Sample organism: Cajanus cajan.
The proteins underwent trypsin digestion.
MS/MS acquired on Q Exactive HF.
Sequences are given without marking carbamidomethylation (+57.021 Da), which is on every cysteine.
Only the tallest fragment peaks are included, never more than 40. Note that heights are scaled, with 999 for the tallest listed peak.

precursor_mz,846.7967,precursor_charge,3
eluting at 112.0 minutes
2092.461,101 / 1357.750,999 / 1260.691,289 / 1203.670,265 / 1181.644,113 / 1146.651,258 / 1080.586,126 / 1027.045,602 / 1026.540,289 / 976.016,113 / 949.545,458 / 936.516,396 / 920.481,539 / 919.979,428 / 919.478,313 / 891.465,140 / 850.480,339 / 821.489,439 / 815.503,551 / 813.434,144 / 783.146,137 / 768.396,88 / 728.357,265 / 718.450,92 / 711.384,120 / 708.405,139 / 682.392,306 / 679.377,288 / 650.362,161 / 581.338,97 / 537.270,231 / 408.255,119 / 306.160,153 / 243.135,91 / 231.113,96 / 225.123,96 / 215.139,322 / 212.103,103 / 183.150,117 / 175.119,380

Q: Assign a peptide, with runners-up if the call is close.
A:
1. KGNPAITPAVMTPGGPLDLSSVLFR (secure)

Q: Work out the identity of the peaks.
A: y1 at 175.12, internal-NP at 212.10, internal-IT at 215.14, internal-PGGPLD at 537.27, b6 at 581.34, y13++ at 679.38, b7 at 682.39, y6 at 708.41, y7 at 821.49, b9 at 850.48, y18-NH3++ at 920.48, y8 at 936.52, b10 at 949.55, b11 at 1080.59, y10 at 1146.65, b12 at 1181.64, y11 at 1203.67, y12 at 1260.69, y13 at 1357.75

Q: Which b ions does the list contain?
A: b6, b7, b9, b10, b11 and b12.

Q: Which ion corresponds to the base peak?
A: m/z 1357.750, ion y13, the last 13 residues (PGGPLDLSSVLFR), charge 1+.

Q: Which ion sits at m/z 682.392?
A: Assignment for m/z 682.392: b7, i.e. the first 7 residues (KGNPAIT), charge 1+.